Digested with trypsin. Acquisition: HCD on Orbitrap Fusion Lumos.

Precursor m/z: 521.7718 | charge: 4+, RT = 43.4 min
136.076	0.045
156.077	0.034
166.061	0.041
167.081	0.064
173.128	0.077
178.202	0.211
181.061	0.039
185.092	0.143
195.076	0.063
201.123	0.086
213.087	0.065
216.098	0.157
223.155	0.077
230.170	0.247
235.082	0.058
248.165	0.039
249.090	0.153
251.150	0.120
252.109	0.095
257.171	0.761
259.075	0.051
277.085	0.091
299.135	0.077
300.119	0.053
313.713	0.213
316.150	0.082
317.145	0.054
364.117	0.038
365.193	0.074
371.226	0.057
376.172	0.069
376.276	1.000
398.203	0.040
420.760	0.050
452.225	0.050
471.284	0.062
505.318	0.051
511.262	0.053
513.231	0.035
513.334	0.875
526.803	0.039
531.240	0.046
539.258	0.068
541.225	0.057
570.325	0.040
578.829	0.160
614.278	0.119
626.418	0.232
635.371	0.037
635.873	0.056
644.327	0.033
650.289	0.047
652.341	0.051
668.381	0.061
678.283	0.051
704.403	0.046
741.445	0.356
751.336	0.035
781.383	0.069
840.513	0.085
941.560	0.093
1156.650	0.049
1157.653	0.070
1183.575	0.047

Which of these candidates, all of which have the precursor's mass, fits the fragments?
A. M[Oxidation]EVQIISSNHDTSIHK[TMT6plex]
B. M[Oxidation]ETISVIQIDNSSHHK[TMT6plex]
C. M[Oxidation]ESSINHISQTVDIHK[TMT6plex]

M[Oxidation]ESSINHISQTVDIHK[TMT6plex], labeled C.

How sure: 99%
Identified fragments:
  376.276 y1
  513.334 y2
  257.171 y2++
  741.445 y4
  230.170 whole tag
  626.418 y3
  313.713 y3++
  578.829 y8++
  216.098 int SQ
  249.090 a2
  251.150 int HI
  614.278 b6-CH4SO
  252.109 int NH
  941.560 y6
  277.085 b2
  201.123 int SI
  840.513 y5
  316.150 int TVD
  173.128 int SI-CO
  223.155 int HI-CO
  299.135 int SQT-H2O
  365.193 int INH
  1157.653 y8 isotope
  213.087 b2-CH4SO
  471.284 y6++
  371.226 y4++
  635.873 y9++ isotope
  317.145 int SQT
  300.119 b3-CH4SO
  259.075 b2-H2O
  420.760 y5++
  452.225 int SINH
  1156.650 y8
  526.803 y7-NH3++
  364.117 b3
  635.371 y9++
  751.336 b7-CH4SO